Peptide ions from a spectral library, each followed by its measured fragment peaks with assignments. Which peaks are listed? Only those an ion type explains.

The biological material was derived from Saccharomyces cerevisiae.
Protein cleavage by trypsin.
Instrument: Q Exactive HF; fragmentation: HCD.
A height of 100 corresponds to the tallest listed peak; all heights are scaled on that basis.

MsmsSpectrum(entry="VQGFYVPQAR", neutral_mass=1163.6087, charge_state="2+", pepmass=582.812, peak_mz=[84.045, 101.072, 120.081, 136.076, 158.093, 175.119, 186.088, 197.129, 200.140, 211.108, 226.119, 228.134, 246.157, 285.156, 297.157, 333.154, 368.161, 454.242, 471.267, 570.333, 733.401, 880.471, 937.489, 1048.515], RelativeIntensity=[12, 11, 18, 36, 5, 20, 10, 4, 4, 25, 14, 35, 4, 19, 7, 7, 14, 32, 69, 23, 35, 17, 100, 11], ion=["Imm-Q-NH3", "Imm-Q", "Imm-F", "Imm-Y", "y1-NH3", "y1", "QG internal", "VP internal", "a2", "b2-NH3", "PQ internal", "b2", "y2", "b3", "PQA internal", "QGF internal", "GFY internal", "y4-NH3", "y4", "y5", "y6", "y7", "y8", "y9-NH3"])
Match probability: 0.99

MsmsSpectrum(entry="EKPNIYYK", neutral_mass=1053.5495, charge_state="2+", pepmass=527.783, peak_mz=[84.045, 84.081, 86.097, 87.056, 101.108, 102.055, 129.102, 130.086, 136.076, 147.113, 240.134, 258.144, 310.176, 325.187, 473.237, 488.253, 797.422], RelativeIntensity=[8, 51, 49, 4, 3, 6, 100, 14, 31, 25, 13, 5, 8, 17, 6, 5, 6], ion=["Imm-E-H2O", "Imm-K-NH3", "Imm-L/I", "Imm-N", "Imm-K", "a1", "y1-H2O", "y1-NH3", "Imm-Y", "y1", "b2-H2O", "b2", "y2", "PNI internal", "y3", "PNIY internal", "y6"])
Match probability: 0.95

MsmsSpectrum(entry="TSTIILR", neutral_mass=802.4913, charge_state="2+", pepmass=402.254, peak_mz=[74.061, 86.097, 112.087, 158.093, 161.092, 171.077, 175.119, 187.144, 189.087, 197.129, 199.181, 215.140, 227.176, 271.176, 288.203, 514.372, 615.420, 702.448], RelativeIntensity=[21, 100, 2, 4, 10, 5, 22, 17, 4, 4, 8, 8, 3, 5, 4, 5, 5, 2], ion=["a1", "Imm-L/I", "Imm-R-NH3", "y1-NH3", "a2", "b2-H2O", "y1", "TI-CO internal", "b2", "TI-H2O internal", "II-CO internal", "TI internal", "II internal", "y2-NH3", "y2", "y4", "y5", "y6"])
Match probability: 0.98